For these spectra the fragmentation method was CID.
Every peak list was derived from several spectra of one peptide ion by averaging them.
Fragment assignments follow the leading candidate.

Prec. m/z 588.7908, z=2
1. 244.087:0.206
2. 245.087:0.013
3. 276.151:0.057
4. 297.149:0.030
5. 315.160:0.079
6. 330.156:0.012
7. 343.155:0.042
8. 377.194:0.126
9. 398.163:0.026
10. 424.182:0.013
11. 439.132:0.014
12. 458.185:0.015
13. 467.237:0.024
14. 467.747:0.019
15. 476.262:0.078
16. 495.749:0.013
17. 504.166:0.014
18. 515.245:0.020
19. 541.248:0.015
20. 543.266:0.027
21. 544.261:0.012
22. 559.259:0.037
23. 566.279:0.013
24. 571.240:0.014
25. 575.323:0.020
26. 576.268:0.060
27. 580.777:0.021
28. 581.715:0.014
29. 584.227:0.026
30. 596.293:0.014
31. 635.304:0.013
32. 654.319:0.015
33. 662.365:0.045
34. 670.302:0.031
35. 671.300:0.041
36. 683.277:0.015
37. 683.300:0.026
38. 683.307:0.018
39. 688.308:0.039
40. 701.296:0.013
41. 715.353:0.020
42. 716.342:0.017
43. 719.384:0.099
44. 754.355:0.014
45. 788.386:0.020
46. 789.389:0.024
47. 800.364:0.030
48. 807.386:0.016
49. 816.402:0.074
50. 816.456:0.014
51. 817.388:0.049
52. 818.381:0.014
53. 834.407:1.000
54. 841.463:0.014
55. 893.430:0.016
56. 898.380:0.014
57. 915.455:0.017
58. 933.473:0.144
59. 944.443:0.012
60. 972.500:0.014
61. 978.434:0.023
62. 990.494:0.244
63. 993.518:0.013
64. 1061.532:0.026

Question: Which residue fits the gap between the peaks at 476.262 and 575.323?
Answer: A difference of 99.061 is observed; it matches valine (V), residue mass 99.068.

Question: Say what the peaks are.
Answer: 276.151 y2+ +EK, 377.194 y3+ +T, 476.262 y4+ +V, 575.323 y5+ +V, 662.365 y6+ +S, 719.384 y7+ +G, 834.407 y8+ +N[Deamidated], 933.473 y9+ +V, 467.237 y9++, 990.494 y10+ +G, 495.749 y10++, 1061.532 y11+ +A, 244.087 b3+ +N[Deamidated]AG, 343.155 b4+ +V, 458.185 b5+ +N[Deamidated], 701.296 b8+ +GSV, 800.364 b9+ +V, 816.402 y8-H2O+, 817.388 y8-NH3+, 915.455 y9-H2O+, 584.227 b7-H2O+, 683.277 b8-H2O+, 315.160 a4+, 330.156 int. VTE, 245.087 b3+ iso1, 818.381 y8-NH3+ iso1

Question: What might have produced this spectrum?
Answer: {"N[Deamidated]AGVN[Deamidated]GSVVTEK": "99%"}

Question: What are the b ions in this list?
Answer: b3, b4, b5, b8 and b9.

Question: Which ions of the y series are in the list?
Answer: y2, y3, y4, y5, y6, y7, y8, y9, y10 and y11.